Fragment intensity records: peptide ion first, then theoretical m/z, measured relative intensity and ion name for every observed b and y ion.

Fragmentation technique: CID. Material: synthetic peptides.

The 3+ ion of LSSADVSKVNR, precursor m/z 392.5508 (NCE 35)
201.123 10 b2
351.716 4 y6^2+
409.230 2 y7^2+
444.749 4 y8^2+
488.265 100 y9^2+
531.781 62 y10^2+

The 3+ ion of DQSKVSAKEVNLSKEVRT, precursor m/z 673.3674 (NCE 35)
244.093 12 b2
276.167 4 y2
331.125 5 b3
360.206 4 y6^2+
375.235 35 y3
416.748 5 y7^2+
459.220 5 b4
473.769 8 y8^2+
487.251 5 b9^2+
504.278 21 y4
523.304 21 y9^2+
536.785 4 b10^2+
558.288 21 b5
587.825 8 y10^2+
593.807 5 b11^2+
632.373 25 y5
645.320 8 b6
650.349 8 b12^2+
651.872 18 y11^2+
687.391 12 y12^2+
693.865 3 b13^2+
716.357 5 b7
719.405 49 y6
730.907 81 y13^2+
757.912 10 b14^2+
780.441 100 y14^2+
822.434 34 b15^2+
832.489 18 y7
844.452 23 b8
871.968 4 b16^2+
888.005 82 y16^2+
946.532 26 y8
950.018 4 b17^2+
952.034 4 y17^2+
973.495 6 b9
1045.600 10 y9
1072.563 3 b10
1174.643 6 y10
1186.606 3 b11

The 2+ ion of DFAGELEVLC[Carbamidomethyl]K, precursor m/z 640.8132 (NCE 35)
263.103 40 b2
307.143 61 y2
324.673 3 y5^2+
334.140 28 b3
381.215 8 y6^2+
391.161 11 b4
420.228 55 y3
445.736 3 y7^2+
474.247 7 y8^2+
509.766 55 y9^2+
519.296 74 y4
520.204 55 b5
583.300 25 y10^2+
633.288 41 b6
648.339 58 y5
761.423 89 y6
762.330 70 b7
861.399 63 b8
890.465 26 y7
947.487 100 y8
974.483 77 b9
1018.524 89 y9
1134.514 43 b10

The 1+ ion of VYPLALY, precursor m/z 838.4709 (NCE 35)
360.192 2 b3
473.276 3 b4
544.313 24 b5
576.339 80 y5
657.397 100 b6
739.403 3 y6

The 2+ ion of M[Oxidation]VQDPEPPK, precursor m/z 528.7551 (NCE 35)
244.166 8 y2
247.111 26 b2
284.160 2 y5^2+
341.218 97 y3
375.170 24 b3
405.703 3 y7^2+
455.237 2 y8^2+
470.261 4 y4
490.197 59 b4
567.314 73 y5
587.249 2 b5
682.341 46 y6
716.292 66 b6
810.399 100 y7
813.345 8 b7
909.468 4 y8
910.398 5 b8

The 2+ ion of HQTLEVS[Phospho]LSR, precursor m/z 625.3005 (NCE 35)
175.119 1 y1
262.151 14 y2
266.125 100 b2
305.153 10 b5^2+
354.687 3 b6^2+
367.172 24 b3
375.235 22 y3
385.676 49 y6^2+
438.187 1 b7^2+
442.218 2 y7^2+
480.257 19 b4
494.729 6 b8^2+
538.245 12 b9^2+
542.233 34 y4
556.771 16 y9^2+
609.299 41 b5
641.302 15 y5
708.367 23 b6
770.344 9 y6
875.366 5 b7
883.428 17 y7
984.476 75 y8
988.450 5 b8
1075.482 8 b9
1112.535 4 y9

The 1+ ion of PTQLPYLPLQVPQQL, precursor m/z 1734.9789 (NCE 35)
485.272 6 y4
537.303 2 b5
584.340 8 y5
700.366 7 b6
712.399 12 y6
813.451 35 b7
825.483 2 y7
910.503 3 b8
922.536 72 y8
1023.587 12 b9
1035.620 16 y9
1151.646 17 b10
1250.714 100 b11
1295.736 29 y11
1408.820 6 y12
1475.826 3 b13
1536.878 2 y13
1603.884 6 b14

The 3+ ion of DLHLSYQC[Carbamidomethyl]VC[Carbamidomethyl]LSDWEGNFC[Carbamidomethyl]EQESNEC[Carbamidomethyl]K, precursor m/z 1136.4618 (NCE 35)
365.182 3 b6^2+
366.177 5 b3
383.655 1 y6^2+
436.186 3 y3
447.685 5 y7^2+
479.261 4 b4
509.227 7 b8^2+
512.206 3 y8^2+
550.229 16 y4
558.761 5 b9^2+
566.293 9 b5
592.221 3 y9^2+
637.261 62 y5
638.776 18 b10^2+
665.756 13 y10^2+
695.318 2 b11^2+
722.777 5 y11^2+
729.357 14 b6
738.834 9 b12^2+
751.288 22 y12^2+
766.304 47 y6
815.809 11 y13^2+
857.415 25 b7
889.387 63 b14^2+
894.362 41 y7
908.849 46 y14^2+
953.909 68 b15^2+
966.362 36 y15^2+
982.419 32 b16^2+
1009.878 86 y16^2+
1017.446 21 b8
1023.405 62 y8
1039.441 56 b17^2+
1066.420 15 y17^2+
1112.975 99 b18^2+
1116.514 87 b9
1146.436 3 y18^2+
1183.435 96 y9
1192.990 34 b19^2+
1195.970 15 y19^2+
1257.512 30 b20^2+
1275.985 21 y20^2+
1276.545 77 b10
1321.541 63 b21^2+
1330.504 65 y10
1340.014 13 y21^2+
1386.062 37 b22^2+
1389.629 68 b11
1421.546 26 y22^2+
1429.578 29 b23^2+
1444.547 20 y11
1465.062 9 y23^2+
1476.661 46 b12
1486.600 22 b24^2+
1501.568 100 y12
1521.604 8 y24^2+
1551.121 30 b25^2+
1590.134 5 y25^2+
1591.688 34 b13
1630.611 47 y13
1631.136 31 b26^2+
1777.767 8 b14
1816.690 9 y14
1906.810 14 b15
1931.717 4 y15
1963.831 3 b16

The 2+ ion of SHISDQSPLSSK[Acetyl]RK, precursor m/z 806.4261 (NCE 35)
225.098 4 b2
303.214 3 y2
338.182 42 b3
425.214 6 b4
429.264 3 y7^2+
472.780 1 y8^2+
473.319 3 y3
483.238 2 b9^2+
526.754 3 b10^2+
536.809 4 y9^2+
540.241 55 b5
560.352 12 y4
570.270 1 b11^2+
594.323 2 y10^2+
637.839 11 y11^2+
647.383 20 y5
655.323 1 b12^2+
668.300 20 b6
694.381 48 y12^2+
733.373 16 b13^2+
755.332 27 b7
760.468 5 y6
762.910 9 y13^2+
852.385 2 b8
857.520 63 y7
944.552 45 y8
965.469 12 b9
1052.501 7 b10
1072.611 100 y9
1139.533 3 b11
1187.638 19 y10
1274.670 73 y11
1309.638 4 b12
1387.754 27 y12
1465.739 1 b13